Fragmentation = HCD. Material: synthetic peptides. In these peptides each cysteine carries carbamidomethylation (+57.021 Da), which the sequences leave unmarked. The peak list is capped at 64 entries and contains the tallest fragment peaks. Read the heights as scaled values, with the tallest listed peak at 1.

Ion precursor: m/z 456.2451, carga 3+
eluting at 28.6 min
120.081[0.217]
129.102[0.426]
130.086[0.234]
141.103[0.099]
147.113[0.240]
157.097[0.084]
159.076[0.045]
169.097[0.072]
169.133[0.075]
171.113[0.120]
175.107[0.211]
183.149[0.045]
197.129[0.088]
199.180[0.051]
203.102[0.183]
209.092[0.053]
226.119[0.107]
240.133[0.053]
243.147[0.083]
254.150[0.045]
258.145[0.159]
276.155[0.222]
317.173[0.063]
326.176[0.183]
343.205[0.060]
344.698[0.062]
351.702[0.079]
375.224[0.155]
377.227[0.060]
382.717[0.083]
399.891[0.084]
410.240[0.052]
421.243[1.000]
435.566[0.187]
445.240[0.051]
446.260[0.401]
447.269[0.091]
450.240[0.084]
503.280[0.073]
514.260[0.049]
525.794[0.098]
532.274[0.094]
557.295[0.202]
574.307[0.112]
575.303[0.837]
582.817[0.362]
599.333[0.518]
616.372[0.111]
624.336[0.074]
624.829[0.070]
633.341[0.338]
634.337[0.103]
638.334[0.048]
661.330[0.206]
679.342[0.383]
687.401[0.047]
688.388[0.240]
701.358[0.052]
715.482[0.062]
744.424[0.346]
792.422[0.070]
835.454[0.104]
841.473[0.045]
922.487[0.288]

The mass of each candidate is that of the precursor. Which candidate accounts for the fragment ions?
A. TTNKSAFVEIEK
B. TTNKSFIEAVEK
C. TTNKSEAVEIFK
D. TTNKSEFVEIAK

Choose B, TTNKSFIEAVEK.

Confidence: firm, 99%
Ions assigned:
| m/z | ion |
|---|---|
| 575.303 | y5 |
| 129.102 | y1-H2O |
| 446.260 | y4 |
| 679.342 | b6 |
| 582.817 | y10++ |
| 633.341 | y11++ |
| 922.487 | y8 |
| 688.388 | y6 |
| 147.113 | y1 |
| 130.086 | y1-NH3 |
| 276.155 | y2 |
| 120.081 | immonium F |
| 175.107 | a2 |
| 661.330 | b6-H2O |
| 557.295 | y5-H2O |
| 203.102 | b2 |
| 258.145 | y2-H2O |
| 375.224 | y3 |
| 171.113 | internal AV |
| 574.307 | y10-NH3++ |
| 835.454 | y7 |
| 525.794 | y9++ |
| 532.274 | b5 |
| 450.240 | p-H2O+++ |
| 243.147 | internal NK |
| 624.336 | y11-H2O++ |
| 624.829 | y11-NH3++ |
| 792.422 | b7 |
| 344.698 | y6++ |
| 445.240 | b4 |
| 514.260 | b5-H2O |